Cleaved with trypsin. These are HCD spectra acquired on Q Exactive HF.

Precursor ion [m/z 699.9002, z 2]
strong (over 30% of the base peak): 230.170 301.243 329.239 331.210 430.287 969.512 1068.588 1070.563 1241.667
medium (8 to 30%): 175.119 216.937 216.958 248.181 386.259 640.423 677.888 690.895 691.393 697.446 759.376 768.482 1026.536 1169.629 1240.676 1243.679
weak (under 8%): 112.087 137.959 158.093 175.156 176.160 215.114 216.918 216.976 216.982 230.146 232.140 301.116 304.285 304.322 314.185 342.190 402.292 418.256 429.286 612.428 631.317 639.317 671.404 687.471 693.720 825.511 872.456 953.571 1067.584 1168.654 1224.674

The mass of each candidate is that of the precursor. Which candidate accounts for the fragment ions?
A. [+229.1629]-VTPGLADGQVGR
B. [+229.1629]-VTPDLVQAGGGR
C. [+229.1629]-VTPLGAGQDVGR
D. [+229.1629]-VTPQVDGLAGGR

The answer is C.

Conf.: 99%
Matched peaks: 112.087 is immonium R-NH3 | 158.093 is y1-NH3 | 175.119 is y1 | 215.114 is y2-NH3 | 230.170 is whole tag | 232.140 is y2 | 301.116 is int(GQD) | 301.243 is a1 | 314.185 is y3-NH3 | 329.239 is b1 | 331.210 is y3 | 402.292 is a2 | 430.287 is b2 | 612.428 is a4 | 631.317 is y6 | 640.423 is b4 | 690.895 is prec-H2O++ | 691.393 is prec-NH3++ | 697.446 is b5 | 759.376 is y8 | 768.482 is b6 | 825.511 is b7 | 872.456 is y9 | 953.571 is b8 | 969.512 is y10 | 1068.588 is b9 | 1070.563 is y11 | 1224.674 is b11